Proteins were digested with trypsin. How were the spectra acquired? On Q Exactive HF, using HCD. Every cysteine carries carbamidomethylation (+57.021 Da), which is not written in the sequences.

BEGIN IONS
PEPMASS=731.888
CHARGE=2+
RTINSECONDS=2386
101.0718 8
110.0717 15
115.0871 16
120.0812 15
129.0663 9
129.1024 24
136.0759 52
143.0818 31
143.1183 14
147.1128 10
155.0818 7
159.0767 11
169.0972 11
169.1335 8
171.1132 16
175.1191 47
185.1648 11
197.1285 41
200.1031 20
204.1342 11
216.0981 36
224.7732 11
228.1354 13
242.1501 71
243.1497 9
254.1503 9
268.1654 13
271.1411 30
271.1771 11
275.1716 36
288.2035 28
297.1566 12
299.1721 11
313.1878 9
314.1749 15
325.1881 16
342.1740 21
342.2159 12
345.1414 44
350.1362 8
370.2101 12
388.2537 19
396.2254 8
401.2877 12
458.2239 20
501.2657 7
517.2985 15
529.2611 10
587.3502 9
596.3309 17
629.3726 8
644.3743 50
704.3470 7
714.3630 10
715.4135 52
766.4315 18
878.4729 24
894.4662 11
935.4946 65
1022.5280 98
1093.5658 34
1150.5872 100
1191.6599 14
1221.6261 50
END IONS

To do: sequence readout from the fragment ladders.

The precursor sits at m/z 731.888 with charge 2+, so the neutral mass is 1461.761 Da.

Stepping through the y ions from the C-terminus, beginning from water plus a proton (19.018):
y1 175.1191: +156.1013 = R
y2 288.2035: +113.0844 = L/I
y3 401.2877: +113.0842 = L/I
y ion 587.3502: +186.0625 = perhaps W, or A + D, or E + G (order unknown)
y ion 644.3743: +57.0241 = G
y ion 715.4135: +71.0392 = A
y ion 878.4729: +163.0594 = Y
y ion 935.4946: +57.0217 = G
y ion 1022.5280: +87.0334 = S
y ion 1093.5658: +71.0378 = A
y ion 1150.5872: +57.0214 = G
y ion 1221.6261: +71.0389 = A
Last y -> MH+ (whole peptide): 241.14 = perhaps L/I + Q (order unknown)

b ions, from the N-terminus, starting at a proton (1.007):
b2 143.0818: +142.0745 = possibly A + A
b3 242.1501: +99.0683 = V
b4 313.1878: +71.0377 = A
b5 370.2101: +57.0223 = G

What the steps support is (142.0745 Da)VAGASGYAG(186.0625 Da)LLR; they leave the rest open. Leu and Ile weigh the same, so both are written L.

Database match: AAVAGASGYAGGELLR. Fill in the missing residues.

142.0745 Da is AA, whose residues add up to 142.074.
186.0625 Da is GE, whose residues add up to 186.064.
Whole peptide: calculated 1461.758 Da, measured 1461.761.

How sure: confident
Identified fragments: 101.0718: int. AG-CO, 115.0871: a2, 129.0663: int. AG, 136.0759: imm Y, 143.0818: b2, 143.1183: int. AV-CO, 159.0767: int. AS, 171.1132: int. AV, 175.1191: y1, 200.1031: int. AGA, 216.0981: int. GAS, 228.1354: int. VAG, 242.1501: b3, 271.1771: y2-NH3, 288.2035: y2, 299.1721: int. AVAG, 313.1878: b4, 342.2159: a5, 370.2101: b5, 401.2877: y3, 587.3502: y5, 644.3743: y6, 715.4135: y7, 878.4729: y8, 935.4946: y9, 1022.5280: y10, 1093.5658: y11, 1150.5872: y12, 1221.6261: y13